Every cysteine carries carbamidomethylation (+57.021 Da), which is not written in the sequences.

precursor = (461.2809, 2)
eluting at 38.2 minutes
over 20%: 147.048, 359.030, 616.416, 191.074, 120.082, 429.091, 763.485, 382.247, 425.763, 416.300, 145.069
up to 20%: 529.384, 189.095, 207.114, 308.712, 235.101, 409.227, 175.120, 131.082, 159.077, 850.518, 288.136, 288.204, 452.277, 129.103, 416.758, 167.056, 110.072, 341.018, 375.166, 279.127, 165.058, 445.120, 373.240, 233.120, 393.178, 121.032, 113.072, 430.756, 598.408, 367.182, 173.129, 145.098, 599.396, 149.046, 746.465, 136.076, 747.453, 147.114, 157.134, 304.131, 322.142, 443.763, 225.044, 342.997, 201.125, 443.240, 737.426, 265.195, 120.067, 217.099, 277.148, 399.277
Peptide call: ASFSIKIR - 99%
Mods: none
Molecular formula: C42H72N12O11
Intensity explained: 45%
Neutral mass: 920.547 Da
Order taken from the database: none
Annotated peaks:
mz,ion
120.082,immonium F
131.082,a2
159.077,b2
173.129,int. SI-CO
175.120,y1
201.125,int. SI
265.195,y4²⁺
288.136,b3-H2O
288.204,y2
304.131,int. SFS-H2O
308.712,y5²⁺
322.142,int. SFS
373.240,y6-H2O²⁺
375.166,b4-H2O
382.247,y6²⁺
393.178,b4
399.277,y3-NH3
416.300,y3
416.758,y7-H2O²⁺
425.763,y7²⁺
452.277,prec-H2O²⁺
529.384,y4
598.408,y5-H2O
599.396,y5-NH3
616.416,y5
746.465,y6-NH3
763.485,y6
850.518,y7

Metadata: Origin (species): Homo sapiens. The peptides result from digestion with trypsin. The experiment used HCD for fragmentation.